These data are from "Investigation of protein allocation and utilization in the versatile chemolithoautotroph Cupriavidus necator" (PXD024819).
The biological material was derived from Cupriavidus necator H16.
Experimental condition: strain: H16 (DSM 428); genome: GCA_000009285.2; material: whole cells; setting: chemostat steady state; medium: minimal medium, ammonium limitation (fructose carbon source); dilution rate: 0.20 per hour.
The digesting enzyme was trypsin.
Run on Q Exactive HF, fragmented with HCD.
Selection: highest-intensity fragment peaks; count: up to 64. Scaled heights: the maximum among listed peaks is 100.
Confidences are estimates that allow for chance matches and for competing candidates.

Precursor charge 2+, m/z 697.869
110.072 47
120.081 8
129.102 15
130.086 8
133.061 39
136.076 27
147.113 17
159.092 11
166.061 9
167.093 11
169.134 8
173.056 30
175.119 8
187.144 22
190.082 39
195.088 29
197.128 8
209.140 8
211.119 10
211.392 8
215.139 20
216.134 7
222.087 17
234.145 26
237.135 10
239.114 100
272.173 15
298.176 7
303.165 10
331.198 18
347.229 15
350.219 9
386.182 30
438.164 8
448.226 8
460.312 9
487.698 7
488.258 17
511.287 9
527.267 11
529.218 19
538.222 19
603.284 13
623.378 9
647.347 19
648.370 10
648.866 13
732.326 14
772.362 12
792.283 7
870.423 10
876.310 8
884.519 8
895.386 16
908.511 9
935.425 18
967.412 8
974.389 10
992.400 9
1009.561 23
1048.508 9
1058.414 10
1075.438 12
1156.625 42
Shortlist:
1. THFTGEVYILSK (0.99)
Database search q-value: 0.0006; Protein: Elongation factor Tu (tuf1, Q0K5Z9); Protein's organism: Cupriavidus necator; Precursor neutral mass: 1393.723 Da; Specificity: one end was not made by the enzyme; Order not fixed by the main ion series: G5-V7
Matched peaks:
m/z 147.113: y1
m/z 234.145: y2
m/z 347.229: y3
m/z 460.312: y4
m/z 623.378: y5
m/z 908.511: y8
m/z 1009.561: y9
m/z 1156.625: y10
m/z 647.347: y11++
m/z 239.114: b2
m/z 386.182: b3
m/z 772.362: b7
m/z 935.425: b8
m/z 1048.508: b9
m/z 129.102: y1-H2O
m/z 130.086: y1-NH3
m/z 216.134: y2-H2O
m/z 211.119: a2
m/z 110.072: imm H
m/z 120.081: imm F
m/z 136.076: imm Y